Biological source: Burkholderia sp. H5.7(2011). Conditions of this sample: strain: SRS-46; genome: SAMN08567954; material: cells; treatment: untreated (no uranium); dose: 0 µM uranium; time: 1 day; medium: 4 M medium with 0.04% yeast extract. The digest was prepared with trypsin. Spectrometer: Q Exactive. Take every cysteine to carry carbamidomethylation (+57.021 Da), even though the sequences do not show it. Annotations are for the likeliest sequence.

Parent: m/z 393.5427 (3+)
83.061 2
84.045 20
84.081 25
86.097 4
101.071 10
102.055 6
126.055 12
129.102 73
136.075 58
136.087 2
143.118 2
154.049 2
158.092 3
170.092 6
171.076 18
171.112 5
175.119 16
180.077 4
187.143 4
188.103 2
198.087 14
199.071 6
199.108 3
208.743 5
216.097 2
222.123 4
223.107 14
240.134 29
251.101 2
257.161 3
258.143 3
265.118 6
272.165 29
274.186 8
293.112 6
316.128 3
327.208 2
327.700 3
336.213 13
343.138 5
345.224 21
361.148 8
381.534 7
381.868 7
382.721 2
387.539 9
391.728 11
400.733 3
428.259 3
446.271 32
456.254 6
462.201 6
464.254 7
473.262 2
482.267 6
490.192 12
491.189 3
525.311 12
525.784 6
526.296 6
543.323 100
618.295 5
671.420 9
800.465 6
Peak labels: 84.045 [immonium E-H2O]; 84.081 [immonium K-NH3]; 101.071 [a1+]; 102.055 [immonium E]; 136.075 [immonium Y]; 143.118 [internal AV-CO]; 158.092 [y1-NH3+]; 171.112 [internal AV]; 175.119 [y1+]; 188.103 [a2+]; 198.087 [b2-H2O+]; 199.071 [b2-NH3+]; 199.108 [internal PT]; 216.097 [b2+]; 223.107 [internal SY-CO]; 240.134 [internal EK-H2O]; 251.101 [internal SY]; 257.161 [y2-NH3+]; 258.143 [internal EK]; 265.118 [internal YE-CO]; 272.165 [y5++]; 274.186 [y2+]; 293.112 [internal YE]; 327.208 [y6-H2O++]; 327.700 [y6-NH3++]; 336.213 [y6++]; 345.224 [y3+]; 361.148 [b3-H2O+]; 387.539 [parent-H2O+++]; 391.728 [y7-H2O++]; 400.733 [y7++]; 428.259 [y4-H2O+]; 446.271 [y4+]; 473.262 [y8-H2O++]; 482.267 [y8++]; 490.192 [b4-H2O+]; 525.311 [y5-H2O+]; 525.784 [y9++]; 526.296 [y5-NH3+]; 543.323 [y5+]; 671.420 [y6+]; 800.465 [y7+]
Best candidate: QSYEKPTAVR
Match probability: 99%
Mods: none
Elemental formula: C51H83N15O17
Calculated monoisotopic mass: 1177.6091 Da
Bond coverage: 9 of 9
Residues whose order the peaks leave open: none